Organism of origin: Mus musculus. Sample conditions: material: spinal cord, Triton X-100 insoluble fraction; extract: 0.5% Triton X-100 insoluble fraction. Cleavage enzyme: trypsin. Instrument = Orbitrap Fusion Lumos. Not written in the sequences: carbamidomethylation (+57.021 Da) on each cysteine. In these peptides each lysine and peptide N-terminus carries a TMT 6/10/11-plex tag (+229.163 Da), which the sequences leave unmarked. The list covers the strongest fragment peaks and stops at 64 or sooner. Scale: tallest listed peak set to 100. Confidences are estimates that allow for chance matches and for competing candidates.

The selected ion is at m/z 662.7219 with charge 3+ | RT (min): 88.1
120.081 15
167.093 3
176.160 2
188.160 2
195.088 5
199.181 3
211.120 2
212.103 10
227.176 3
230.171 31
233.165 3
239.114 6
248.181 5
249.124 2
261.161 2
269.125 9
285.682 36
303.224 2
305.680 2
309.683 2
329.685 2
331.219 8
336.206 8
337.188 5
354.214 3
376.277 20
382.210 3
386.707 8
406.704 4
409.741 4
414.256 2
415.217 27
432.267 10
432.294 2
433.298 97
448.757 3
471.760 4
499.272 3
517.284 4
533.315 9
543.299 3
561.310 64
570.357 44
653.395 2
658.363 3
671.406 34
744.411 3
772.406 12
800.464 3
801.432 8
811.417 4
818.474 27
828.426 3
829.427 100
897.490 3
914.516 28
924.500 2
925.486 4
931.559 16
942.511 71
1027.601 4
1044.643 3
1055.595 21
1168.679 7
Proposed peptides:
1. TTEPNGLILFTHGK (99%)
PTMs: only the fixed ones
Precursor error: +4.4 ppm
Matched intensity: 90%
Bonds covered: 13 of 13
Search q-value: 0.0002
Measured neutral mass: 1985.144 Da
Assigned peaks:
829.427: b6+
433.298: y2+
942.511: b7+
561.310: b3+
570.357: y3+
285.682: y3++
671.406: y4+
230.171: intact tag
914.516: a7+
818.474: y5+
1055.595: b8+
376.277: y1+
931.559: y6+
120.081: F immonium
772.406: b5+
432.267: b2+
212.103: internal PN
269.125: internal PNG
533.315: a3+
336.206: y4++
331.219: b1+
801.432: a6+
1168.679: b9+
239.114: internal TH
195.088: internal HG
409.741: y5++
925.486: b7-NH3+
811.417: b6-H2O+
1027.601: a8+
543.299: b3-H2O+
658.363: b4+
1044.643: y7+
199.181: internal LI-CO
382.210: internal PNGL
227.176: internal LI
167.093: internal HG-CO
233.165: internal LF-CO
800.464: y5-H2O+
744.411: a5+
261.161: internal LF
414.256: b2-H2O+
211.120: internal TH-CO
653.395: y4-H2O+
924.500: b7-H2O+
249.124: internal FT
303.224: a1+